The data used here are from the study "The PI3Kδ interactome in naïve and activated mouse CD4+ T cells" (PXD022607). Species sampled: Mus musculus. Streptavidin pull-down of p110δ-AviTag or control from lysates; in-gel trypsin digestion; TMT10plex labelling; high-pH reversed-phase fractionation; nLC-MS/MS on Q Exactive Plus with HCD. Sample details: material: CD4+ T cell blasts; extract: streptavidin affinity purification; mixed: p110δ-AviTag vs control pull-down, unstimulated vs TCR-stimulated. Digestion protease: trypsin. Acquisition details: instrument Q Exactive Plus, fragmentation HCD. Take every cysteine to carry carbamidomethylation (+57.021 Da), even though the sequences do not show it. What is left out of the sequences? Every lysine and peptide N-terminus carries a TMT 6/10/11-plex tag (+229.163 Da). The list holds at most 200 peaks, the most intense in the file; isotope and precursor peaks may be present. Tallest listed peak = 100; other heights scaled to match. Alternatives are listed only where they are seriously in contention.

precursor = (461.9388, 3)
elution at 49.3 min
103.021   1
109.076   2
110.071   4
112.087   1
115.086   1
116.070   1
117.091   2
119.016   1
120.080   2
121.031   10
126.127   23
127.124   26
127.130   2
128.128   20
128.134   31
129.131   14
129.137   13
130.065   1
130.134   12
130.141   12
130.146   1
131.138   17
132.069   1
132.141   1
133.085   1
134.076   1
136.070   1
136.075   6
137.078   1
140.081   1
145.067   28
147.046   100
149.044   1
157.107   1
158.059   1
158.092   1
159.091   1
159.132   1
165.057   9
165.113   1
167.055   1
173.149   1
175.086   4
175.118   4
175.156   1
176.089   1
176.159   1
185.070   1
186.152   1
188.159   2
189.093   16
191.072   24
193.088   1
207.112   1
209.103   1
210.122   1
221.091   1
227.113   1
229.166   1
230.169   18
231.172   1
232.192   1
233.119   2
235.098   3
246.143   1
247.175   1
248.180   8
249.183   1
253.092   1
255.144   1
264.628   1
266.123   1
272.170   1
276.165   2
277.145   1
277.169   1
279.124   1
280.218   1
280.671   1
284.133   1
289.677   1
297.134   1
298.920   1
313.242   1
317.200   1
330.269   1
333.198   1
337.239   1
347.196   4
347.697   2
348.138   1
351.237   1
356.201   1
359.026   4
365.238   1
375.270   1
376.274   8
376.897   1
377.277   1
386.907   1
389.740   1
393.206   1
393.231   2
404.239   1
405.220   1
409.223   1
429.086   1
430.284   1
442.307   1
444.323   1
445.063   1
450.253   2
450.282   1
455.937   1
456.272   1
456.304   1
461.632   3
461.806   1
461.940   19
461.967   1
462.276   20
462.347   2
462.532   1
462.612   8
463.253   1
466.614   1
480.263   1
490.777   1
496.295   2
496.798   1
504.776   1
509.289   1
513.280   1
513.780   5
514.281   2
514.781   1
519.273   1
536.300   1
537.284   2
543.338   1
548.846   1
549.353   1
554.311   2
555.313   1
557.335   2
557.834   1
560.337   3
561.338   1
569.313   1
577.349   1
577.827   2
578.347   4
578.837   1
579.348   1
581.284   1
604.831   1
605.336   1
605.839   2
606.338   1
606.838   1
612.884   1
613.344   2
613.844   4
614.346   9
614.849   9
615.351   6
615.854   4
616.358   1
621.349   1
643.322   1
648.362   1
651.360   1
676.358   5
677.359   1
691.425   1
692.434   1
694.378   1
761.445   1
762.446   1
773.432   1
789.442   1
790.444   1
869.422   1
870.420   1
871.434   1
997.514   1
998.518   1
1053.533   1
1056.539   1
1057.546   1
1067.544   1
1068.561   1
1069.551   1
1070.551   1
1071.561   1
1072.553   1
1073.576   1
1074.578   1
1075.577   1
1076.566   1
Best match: YGSRLW(+15.99)K (confidence 0.40) or another sequence or form (confidence 0.60)
Precursor neutral mass: 1382.795 Da
Ion assignments:
- 128.134: tag reporter
- 127.124: tag reporter
- 126.127: tag reporter
- 462.276: precursor+++ iso1
- 128.128: tag reporter
- 461.940: precursor+++
- 230.169: intact tag
- 131.138: tag reporter
- 129.131: tag reporter
- 129.137: tag reporter
- 130.134: tag reporter
- 130.141: tag reporter
- 376.274: y1
- 462.612: precursor+++ iso2
- 136.075: imm(Y)
- 676.358: b4-NH3
- 578.347: y2
- 347.196: b4++
- 560.337: y2-H2O
- 127.130: tag reporter
- 450.253: b2
- 393.231: b1
- 496.295: y6++
- 537.284: b3
- 347.697: b4++ iso1
- 677.359: b4-NH3 iso1
- 789.442: b5-NH3
- 112.087: imm(R-NH3)
- 377.277: y1 iso1
- 365.238: a1
- 691.425: y3
- 231.172: intact tag iso1
- 579.348: y2 iso1
- 561.338: y2-H2O iso1
- 509.289: a3
- 496.798: y6++ iso1
- 132.141: tag reporter iso1
- 137.078: imm(Y) iso1
- 692.434: y3 iso1
- 130.146: tag reporter
- 504.776: b6++
- 519.273: b3-H2O
- 455.937: precursor-H2O+++
- 790.444: b5-NH3 iso1
- 289.677: y2++
- 159.091: imm(W)